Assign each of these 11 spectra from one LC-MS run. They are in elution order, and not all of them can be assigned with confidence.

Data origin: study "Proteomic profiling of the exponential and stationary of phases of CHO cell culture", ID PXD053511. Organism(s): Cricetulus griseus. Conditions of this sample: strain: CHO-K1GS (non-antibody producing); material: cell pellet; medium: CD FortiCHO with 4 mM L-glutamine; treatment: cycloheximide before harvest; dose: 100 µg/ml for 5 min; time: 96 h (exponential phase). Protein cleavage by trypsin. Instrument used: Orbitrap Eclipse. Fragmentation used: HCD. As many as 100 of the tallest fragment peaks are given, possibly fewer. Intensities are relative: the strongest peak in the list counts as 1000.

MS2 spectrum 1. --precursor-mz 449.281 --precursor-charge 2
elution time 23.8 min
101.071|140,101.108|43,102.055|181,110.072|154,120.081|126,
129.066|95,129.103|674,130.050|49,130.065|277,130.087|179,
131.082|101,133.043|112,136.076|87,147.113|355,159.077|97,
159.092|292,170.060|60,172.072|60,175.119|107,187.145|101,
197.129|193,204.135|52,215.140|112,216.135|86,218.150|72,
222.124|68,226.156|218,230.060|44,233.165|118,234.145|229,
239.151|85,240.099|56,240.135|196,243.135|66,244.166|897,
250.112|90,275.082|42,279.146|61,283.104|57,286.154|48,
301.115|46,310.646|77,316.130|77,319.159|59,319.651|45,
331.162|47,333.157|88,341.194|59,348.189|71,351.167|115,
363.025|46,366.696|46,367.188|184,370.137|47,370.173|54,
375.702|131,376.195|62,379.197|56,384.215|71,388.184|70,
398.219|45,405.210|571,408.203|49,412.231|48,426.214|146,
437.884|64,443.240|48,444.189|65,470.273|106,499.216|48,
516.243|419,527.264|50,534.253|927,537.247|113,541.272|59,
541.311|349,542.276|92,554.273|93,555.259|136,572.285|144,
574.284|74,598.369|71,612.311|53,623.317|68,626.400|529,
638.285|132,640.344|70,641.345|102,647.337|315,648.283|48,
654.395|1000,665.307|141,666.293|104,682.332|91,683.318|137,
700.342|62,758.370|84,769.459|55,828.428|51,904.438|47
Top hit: RLAEALPK - very low, 25%; else KPAKTQPK - very low, 20%; else anything else - low, 55%
Fragment assignments under the best match: 101.108 [immonium K], 102.055 [immonium E], 129.103 [y1-H2O], 130.087 [y1-NH3], 147.113 [y1], 226.156 [y2-H2O], 244.166 [y2], 470.273 [b4], 541.311 [b5], 626.400 [a6], 654.395 [b6]
Likely co-fragmented peptide: QKWEQIEGNSK [z=3] - 234.145 [y2], 348.189 [y3], 405.210 [y4], 443.240 [b3], 534.253 [y5], 572.285 [b4], 647.337 [y6], 700.342 [b5], 904.438 [y8]

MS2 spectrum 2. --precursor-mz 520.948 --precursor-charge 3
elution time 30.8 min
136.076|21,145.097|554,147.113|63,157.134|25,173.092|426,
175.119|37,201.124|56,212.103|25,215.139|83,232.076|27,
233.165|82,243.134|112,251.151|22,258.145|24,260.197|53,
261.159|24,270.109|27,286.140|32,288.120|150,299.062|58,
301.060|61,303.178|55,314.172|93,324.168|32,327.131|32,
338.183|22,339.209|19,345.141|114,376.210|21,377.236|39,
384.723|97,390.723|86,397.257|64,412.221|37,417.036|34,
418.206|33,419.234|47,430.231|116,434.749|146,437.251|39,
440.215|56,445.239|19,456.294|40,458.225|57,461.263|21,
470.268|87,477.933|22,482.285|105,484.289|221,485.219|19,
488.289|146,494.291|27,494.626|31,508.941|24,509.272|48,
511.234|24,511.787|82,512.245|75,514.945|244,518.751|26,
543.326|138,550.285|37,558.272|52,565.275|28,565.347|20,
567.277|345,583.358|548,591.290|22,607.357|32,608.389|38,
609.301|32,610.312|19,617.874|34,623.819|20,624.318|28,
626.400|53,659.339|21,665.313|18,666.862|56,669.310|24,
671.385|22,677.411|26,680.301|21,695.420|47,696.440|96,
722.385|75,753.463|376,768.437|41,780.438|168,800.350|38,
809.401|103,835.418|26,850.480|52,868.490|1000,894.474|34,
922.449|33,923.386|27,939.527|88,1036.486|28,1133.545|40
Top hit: no reliable match
Some peaks fit a peptide that may have been co-isolated: TADGIVSHLK [z=2] - 147.113 [y1], 173.092 [b2], 260.197 [y2], 288.120 [b3], 345.141 [b4], 397.257 [y3], 458.225 [b5], 484.289 [y4], 583.358 [y5], 696.440 [y6], 753.463 [y7], 868.490 [y8], 894.474 [b9], 939.527 [y9]

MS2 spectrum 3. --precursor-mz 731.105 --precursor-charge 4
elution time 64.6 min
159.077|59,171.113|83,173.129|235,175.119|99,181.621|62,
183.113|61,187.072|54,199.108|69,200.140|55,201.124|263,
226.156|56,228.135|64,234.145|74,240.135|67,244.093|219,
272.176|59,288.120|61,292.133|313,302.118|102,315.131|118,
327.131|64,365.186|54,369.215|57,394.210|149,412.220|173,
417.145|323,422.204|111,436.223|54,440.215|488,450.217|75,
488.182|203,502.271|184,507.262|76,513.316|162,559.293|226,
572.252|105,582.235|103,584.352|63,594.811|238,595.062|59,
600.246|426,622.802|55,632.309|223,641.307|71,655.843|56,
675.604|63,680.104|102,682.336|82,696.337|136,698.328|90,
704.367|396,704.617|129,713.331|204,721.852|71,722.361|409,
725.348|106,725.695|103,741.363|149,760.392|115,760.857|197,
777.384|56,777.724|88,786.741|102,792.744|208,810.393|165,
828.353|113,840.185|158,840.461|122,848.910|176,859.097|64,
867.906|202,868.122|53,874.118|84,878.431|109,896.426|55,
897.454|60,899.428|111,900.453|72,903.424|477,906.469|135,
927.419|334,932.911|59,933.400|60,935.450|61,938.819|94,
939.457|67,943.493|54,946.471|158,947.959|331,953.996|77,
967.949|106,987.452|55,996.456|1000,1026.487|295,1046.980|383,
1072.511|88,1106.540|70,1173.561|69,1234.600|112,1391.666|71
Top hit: unknown

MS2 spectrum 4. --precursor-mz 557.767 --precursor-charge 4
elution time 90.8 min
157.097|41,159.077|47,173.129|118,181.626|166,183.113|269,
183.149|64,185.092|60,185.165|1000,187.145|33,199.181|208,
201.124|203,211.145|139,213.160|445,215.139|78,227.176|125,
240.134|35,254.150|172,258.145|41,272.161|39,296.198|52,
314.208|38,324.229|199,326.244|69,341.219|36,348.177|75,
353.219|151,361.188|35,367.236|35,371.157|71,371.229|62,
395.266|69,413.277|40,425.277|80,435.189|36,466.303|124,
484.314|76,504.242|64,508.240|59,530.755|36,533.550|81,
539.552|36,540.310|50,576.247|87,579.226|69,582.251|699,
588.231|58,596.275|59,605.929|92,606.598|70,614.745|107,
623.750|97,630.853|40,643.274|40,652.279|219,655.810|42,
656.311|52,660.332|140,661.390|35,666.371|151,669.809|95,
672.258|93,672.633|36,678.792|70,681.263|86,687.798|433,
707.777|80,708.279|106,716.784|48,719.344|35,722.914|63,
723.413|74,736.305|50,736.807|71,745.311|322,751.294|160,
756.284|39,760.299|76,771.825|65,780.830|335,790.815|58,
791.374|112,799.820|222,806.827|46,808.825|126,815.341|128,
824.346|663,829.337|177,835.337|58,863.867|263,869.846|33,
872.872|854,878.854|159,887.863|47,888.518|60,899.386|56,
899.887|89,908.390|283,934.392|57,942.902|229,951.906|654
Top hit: none found

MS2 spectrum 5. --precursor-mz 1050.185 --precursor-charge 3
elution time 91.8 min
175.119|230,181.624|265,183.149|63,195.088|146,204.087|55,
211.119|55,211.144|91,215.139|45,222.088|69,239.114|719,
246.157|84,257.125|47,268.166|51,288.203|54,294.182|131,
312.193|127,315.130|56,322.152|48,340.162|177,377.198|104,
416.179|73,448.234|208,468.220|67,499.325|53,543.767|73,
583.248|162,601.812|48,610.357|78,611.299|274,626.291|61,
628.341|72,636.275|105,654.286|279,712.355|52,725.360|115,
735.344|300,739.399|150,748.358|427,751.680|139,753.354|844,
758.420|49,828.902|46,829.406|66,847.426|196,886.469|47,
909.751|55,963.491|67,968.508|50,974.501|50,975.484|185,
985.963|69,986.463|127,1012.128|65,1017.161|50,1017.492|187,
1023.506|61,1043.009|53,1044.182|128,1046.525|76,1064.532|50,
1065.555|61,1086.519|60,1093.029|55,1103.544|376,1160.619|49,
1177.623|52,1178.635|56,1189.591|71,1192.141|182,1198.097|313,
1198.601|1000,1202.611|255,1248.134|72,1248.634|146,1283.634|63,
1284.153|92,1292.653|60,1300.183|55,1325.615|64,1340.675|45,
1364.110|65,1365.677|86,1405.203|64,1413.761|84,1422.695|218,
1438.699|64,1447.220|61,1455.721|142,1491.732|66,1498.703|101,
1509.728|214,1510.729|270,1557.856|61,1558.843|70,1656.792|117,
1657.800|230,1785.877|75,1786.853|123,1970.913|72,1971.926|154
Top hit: none found
Some peaks fit a peptide that may have been co-isolated: THTQDAVPLTLGQEFSGYVQQVHYAMAR [z=3] - 175.119 [y1], 239.114 [b2], 246.157 [y2], 340.162 [b3], 377.198 [y3], 448.234 [y4], 468.220 [b4], 583.248 [b5], 611.299 [y5], 654.286 [b6], 748.358 [y6], 753.354 [b7], 847.426 [y7], 963.491 [b9], 975.484 [y8], 1064.532 [b10], 1103.544 [y9], 1177.623 [b11], 1202.611 [y10], 1365.677 [y11], 1422.695 [y12], 1509.728 [y13], 1656.792 [y14], 1970.913 [y17]

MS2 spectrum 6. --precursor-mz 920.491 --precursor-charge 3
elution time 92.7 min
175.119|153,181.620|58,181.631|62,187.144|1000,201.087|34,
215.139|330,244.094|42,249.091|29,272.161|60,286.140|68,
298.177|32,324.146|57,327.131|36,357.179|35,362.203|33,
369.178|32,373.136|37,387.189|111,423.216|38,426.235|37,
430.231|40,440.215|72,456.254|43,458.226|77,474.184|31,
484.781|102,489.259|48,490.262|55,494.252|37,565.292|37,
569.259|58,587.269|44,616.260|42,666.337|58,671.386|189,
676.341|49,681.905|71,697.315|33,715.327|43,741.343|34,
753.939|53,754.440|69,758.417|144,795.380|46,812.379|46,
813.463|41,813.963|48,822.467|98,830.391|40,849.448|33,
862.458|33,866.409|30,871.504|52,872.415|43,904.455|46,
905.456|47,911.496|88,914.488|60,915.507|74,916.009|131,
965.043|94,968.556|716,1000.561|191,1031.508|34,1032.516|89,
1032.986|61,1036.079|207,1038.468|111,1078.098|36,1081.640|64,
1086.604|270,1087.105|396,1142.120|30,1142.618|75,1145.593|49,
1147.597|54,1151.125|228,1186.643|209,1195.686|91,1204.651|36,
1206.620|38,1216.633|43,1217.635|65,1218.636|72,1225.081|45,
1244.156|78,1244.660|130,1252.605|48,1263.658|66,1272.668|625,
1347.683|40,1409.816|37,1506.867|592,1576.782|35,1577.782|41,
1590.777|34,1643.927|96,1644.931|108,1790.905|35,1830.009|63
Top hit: TLGDAETAAVWHPTLNLPLSPQGTIR isolated at M+1 - high, 90%
Fragment assignments: 175.119 [y1], 187.144 [a2], 201.087 [int(AE)], 215.139 [b2], 244.094 [int(GDA)], 272.161 [b3], 286.140 [int(LGD)], 298.177 [int(PLS)], 324.146 [int(WH)], 357.179 [int(LGDA)], 369.178 [b4-H2O], 373.136 [int(GDAE)], 387.189 [b4], 423.216 [int(VWH)], 426.235 [int(PTLN)], 430.231 [a5], 440.215 [b5-H2O], 458.226 [b5], 484.781 [y9++], 494.252 [int(AVWH)], 569.259 [b6-H2O], 587.269 [b6], 671.386 [y6], 741.343 [b8-H2O], 753.939 [y14++], 754.440 [y14++ 13C], 758.417 [y7], 812.379 [b9-H2O], 813.463 [y15-H2O++], 813.963 [y15-H2O++ 13C], 822.467 [y15++], 830.391 [b9], 871.504 [y8], 914.488 [parent-NH3+++], 915.507 [y16++], 916.009 [y16++ 13C], 965.043 [y17++], 968.556 [y9], 1000.561 [y18++], 1036.079 [y19++], 1078.098 [y20-NH3++], 1081.640 [y10], 1086.604 [y20++], 1087.105 [y20++ 13C], 1142.120 [y21-H2O++], 1142.618 [y21-NH3++], 1151.125 [y21++], 1186.643 [y22++], 1195.686 [y11], 1244.156 [y23++], 1244.660 [y23++ 13C], 1252.605 [b12], 1263.658 [y24-H2O++], 1272.668 [y24++], 1409.816 [y13], 1506.867 [y14], 1643.927 [y15], 1644.931 [y15 13C], 1790.905 [b17], 1830.009 [y16]

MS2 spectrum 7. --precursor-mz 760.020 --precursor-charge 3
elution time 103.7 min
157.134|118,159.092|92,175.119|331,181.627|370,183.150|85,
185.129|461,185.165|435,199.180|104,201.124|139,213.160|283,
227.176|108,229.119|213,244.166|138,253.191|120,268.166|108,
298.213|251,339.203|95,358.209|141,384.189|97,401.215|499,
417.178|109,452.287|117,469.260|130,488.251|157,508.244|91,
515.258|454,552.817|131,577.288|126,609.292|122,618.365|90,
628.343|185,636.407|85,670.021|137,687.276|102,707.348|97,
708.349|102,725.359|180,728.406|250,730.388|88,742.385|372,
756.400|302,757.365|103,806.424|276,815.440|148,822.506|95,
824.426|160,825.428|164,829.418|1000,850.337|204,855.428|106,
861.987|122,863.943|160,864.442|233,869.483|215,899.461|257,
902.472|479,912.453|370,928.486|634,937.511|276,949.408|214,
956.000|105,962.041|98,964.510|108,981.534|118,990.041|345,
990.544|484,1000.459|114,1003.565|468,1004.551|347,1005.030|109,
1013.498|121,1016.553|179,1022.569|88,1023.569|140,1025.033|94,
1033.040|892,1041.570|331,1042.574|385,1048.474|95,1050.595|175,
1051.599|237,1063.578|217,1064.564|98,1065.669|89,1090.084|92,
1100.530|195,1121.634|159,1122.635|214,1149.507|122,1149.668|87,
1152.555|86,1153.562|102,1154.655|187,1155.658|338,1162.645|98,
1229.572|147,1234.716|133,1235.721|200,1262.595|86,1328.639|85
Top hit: unknown
Some peaks fit a peptide that may have been co-isolated: IAIPGLAGAGNSVLLVSNLNPER [z=3] - 175.119 [y1], 185.129 [b2], 298.213 [b3], 401.215 [y3], 452.287 [b5], 515.258 [y4], 628.343 [y5], 636.407 [b7], 742.385 [y6], 829.418 [y7], 928.486 [y8], 1022.569 [b12], 1041.570 [y9], 1121.634 [b13], 1154.655 [y10], 1234.716 [b14]

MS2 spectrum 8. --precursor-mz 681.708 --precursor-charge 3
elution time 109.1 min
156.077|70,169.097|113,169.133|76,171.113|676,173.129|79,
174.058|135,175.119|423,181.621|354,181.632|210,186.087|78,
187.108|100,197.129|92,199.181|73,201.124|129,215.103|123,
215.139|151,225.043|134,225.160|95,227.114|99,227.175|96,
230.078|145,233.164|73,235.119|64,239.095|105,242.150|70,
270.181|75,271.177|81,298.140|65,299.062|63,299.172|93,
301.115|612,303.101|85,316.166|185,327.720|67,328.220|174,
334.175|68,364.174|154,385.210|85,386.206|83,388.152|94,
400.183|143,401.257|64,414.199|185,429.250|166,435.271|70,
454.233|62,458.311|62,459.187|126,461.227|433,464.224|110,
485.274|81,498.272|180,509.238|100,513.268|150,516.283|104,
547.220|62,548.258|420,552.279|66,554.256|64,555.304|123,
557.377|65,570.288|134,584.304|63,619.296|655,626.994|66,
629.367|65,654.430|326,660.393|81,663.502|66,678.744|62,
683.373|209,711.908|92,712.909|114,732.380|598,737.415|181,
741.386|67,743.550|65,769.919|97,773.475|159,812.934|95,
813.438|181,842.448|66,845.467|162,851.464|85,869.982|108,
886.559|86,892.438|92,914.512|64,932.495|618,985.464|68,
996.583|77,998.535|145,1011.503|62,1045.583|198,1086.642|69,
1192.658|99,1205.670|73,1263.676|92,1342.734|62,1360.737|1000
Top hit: unidentified

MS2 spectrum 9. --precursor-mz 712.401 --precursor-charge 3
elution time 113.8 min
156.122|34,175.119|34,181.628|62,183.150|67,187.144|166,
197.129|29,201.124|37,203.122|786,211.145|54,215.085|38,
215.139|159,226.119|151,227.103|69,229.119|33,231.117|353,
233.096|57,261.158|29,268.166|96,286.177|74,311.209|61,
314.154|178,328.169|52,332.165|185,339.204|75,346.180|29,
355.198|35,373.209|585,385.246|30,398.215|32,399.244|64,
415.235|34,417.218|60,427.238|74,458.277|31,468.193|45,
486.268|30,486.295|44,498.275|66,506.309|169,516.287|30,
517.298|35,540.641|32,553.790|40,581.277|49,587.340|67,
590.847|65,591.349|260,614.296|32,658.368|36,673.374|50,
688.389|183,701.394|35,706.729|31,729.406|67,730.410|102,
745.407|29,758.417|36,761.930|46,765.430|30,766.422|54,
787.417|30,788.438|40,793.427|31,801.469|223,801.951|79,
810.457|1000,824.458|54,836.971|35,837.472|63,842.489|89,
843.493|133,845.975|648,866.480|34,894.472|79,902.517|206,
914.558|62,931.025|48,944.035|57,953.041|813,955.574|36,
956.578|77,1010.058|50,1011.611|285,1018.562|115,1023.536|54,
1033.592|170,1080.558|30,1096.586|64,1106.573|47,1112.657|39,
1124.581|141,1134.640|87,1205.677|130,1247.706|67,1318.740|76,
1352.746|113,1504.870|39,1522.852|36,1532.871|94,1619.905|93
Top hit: not identified

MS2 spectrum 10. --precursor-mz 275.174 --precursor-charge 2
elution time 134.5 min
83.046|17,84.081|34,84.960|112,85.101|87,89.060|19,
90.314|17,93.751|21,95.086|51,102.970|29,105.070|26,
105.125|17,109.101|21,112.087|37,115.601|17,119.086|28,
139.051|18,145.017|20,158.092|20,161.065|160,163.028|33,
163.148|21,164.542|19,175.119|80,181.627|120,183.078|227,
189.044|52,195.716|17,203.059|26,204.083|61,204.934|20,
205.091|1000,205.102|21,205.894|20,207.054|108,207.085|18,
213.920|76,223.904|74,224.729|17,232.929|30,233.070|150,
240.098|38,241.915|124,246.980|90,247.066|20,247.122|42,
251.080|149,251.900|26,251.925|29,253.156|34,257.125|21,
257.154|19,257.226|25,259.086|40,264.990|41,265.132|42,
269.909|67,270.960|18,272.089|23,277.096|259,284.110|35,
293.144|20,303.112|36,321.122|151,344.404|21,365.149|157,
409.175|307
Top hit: no confident match

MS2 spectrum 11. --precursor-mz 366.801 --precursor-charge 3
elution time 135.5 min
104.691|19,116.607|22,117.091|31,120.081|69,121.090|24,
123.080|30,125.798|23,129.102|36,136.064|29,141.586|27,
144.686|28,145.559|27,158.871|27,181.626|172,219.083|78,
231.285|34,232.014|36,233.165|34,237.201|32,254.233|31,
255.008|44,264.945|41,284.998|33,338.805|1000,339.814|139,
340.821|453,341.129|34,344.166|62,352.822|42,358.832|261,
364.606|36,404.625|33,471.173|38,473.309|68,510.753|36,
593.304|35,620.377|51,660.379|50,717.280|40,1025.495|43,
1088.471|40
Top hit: unassigned